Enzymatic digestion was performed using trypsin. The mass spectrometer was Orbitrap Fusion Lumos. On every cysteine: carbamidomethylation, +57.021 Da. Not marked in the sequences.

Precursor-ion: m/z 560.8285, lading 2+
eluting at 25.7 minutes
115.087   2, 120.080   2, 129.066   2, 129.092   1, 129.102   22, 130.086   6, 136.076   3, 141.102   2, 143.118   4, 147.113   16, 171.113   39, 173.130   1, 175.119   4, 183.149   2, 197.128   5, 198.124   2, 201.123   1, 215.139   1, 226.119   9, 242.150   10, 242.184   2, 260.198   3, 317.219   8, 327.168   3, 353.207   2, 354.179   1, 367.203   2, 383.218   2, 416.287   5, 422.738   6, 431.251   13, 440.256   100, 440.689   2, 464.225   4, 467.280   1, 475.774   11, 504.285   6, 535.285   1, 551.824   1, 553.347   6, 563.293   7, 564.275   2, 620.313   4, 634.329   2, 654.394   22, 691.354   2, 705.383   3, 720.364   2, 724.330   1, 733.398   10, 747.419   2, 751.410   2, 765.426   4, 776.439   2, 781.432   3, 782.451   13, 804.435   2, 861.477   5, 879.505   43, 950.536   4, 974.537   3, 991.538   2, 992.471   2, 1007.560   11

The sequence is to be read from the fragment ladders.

The neutral mass calculated from the precursor m/z 560.8285 and charge 2+ is 1119.642 Da.

y ions, from the C-terminus, starting at water plus a proton (19.018):
y1 147.113: +128.095 = K
y2 260.198: +113.085 = L/I
y3 317.219: +57.021 = G
y4 416.287: +99.068 = V
y5 553.347: +137.060 = H
y6 654.394: +101.047 = T
y7 782.451: +128.057 = Q
y8 879.505: +97.054 = P
y9 950.536: +71.031 = A
y10 1007.560: +57.024 = G
Subtracting the last y ion from MH+: 113.09 = L/I

In the b series, reading runs from the N-terminus and begins at a proton (1.007):
b2 171.113: +170.106 = possibly A + V, or G + L/I (order not shown)
b3 242.150: +71.037 = A
b? 804.435: +562.285 = a gap, left open
b? 974.537: +170.102 = possibly A + V, or G + L/I (order not shown)
Taking water and the last b ion from MH+ leaves 128.10 = K

So the match is LGAPQTHVGLK, and its mass works out to 1119.640 Da. Telling L from I takes more than these masses.

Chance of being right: 99%
Ion assignments:
147.113	y1
260.198	y2
317.219	y3
416.287	y4
553.347	y5
654.394	y6
782.451	y7
879.505	y8
440.256	y8^2
950.536	y9
475.774	y9^2
1007.560	y10
504.285	y10^2
171.113	b2
242.150	b3
804.435	b8
974.537	b10
129.102	y1-18
130.086	y1-17
242.184	y2-18
765.426	y7-17
383.218	y7-17^2
431.251	y8-18^2
143.118	a2
776.439	a8
551.824	p-18^2
129.066	int(GA)
198.124	int(PQ-28)
226.119	int(PQ)
327.168	int(PQT)
354.179	int(GAPQ)
464.225	int(PQTH)
563.293	int(PQTHV)
620.313	int(PQTHVG)